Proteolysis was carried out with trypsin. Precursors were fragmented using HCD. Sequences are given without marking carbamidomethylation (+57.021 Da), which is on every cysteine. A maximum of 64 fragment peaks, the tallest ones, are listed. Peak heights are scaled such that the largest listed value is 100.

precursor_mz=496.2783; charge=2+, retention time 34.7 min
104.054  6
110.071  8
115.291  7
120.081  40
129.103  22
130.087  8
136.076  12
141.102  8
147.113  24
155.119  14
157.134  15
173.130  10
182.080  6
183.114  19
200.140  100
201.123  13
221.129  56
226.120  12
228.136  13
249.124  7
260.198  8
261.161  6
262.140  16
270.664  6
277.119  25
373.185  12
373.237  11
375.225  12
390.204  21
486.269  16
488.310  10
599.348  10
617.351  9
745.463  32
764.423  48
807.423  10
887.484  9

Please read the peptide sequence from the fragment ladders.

The precursor ion (m/z 496.2783, charge 2+) has a neutral mass of 990.542 Da.

We read the y series from the C-terminus, starting from water plus a proton (19.018):
y1 147.113: +128.095 = K
y2 262.140: +115.027 = D
y3 375.225: +113.085 = L/I
y4 488.310: +113.085 = L/I
y5 617.351: +129.041 = E
y6 764.423: +147.072 = F
From the end of the y ladder to the whole peptide (MH+): 227.13 = a gap that fits A + R, or L/I + N, or Q + V (order open)

So far the sequence reads [227.13]FELLDK, with masses in place of the unread parts. L is written for L/I.

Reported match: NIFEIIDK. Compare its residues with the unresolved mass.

227.13: NI, 227.127 by calculation
The peptide's calculated mass is 990.539 Da.

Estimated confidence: 99%
Peak assignments: 147.113 (y1 +K); 262.140 (y2 +D); 375.225 (y3 +I); 488.310 (y4 +I); 617.351 (y5 +E); 764.423 (y6 +F); 228.136 (b2 +NI); 129.103 (y1-H2O); 130.087 (y1-NH3); 599.348 (y5-H2O); 200.140 (a2); 249.124 (internal-FE-CO); 261.161 (internal-IF); 277.119 (internal-FE); 390.204 (internal-IFE); 120.081 (imm F)